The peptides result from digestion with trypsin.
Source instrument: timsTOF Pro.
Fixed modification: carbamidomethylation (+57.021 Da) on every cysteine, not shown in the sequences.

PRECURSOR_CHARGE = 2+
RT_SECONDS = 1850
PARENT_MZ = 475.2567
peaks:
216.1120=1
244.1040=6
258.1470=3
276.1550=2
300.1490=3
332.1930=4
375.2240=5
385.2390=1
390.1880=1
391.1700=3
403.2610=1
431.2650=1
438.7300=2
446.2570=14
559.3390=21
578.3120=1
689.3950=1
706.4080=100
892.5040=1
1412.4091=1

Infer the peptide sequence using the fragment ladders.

Precursor record: m/z 475.2567 | charge 2+ | neutral mass 948.499 Da.

y series, C-terminal end first, starting from the mass of water plus a proton (19.018):
y2 276.1550: +257.1372 = perhaps E + K, or R + T (order unknown)
y3 375.2240: +99.0690 = V
y4 446.2570: +71.0330 = A
y5 559.3390: +113.0820 = L/I
y6 706.4080: +147.0690 = F
y7 892.5040: +186.0960 = W
Subtract the last y ion from the whole peptide (MH+): 57.00 = G

With a proton (1.007) as the starting point, the b ladder from the N-terminus reads:
b2 244.1040: +243.0967 = perhaps D + Q, or E + N, or G + W (order unknown)
b3 391.1700: +147.0660 = F

These steps get as far as GWFLAV(257.1372 Da), leaving the gaps open. Any L could be I.

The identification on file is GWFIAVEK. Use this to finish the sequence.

EK accounts for the 257.1372 gap (calc. 257.138).
Its calculated mass is 948.507 Da, and the precursor gives 948.499.

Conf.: secure
Explained peaks: a2 216.1120, b2 244.1040, y2-H2O 258.1470, y2 276.1550, internal FIA 332.1930, y3 375.2240, b3 391.1700, internal FIAV 431.2650, y4 446.2570, y5 559.3390, y6-NH3 689.3950, y6 706.4080, y7 892.5040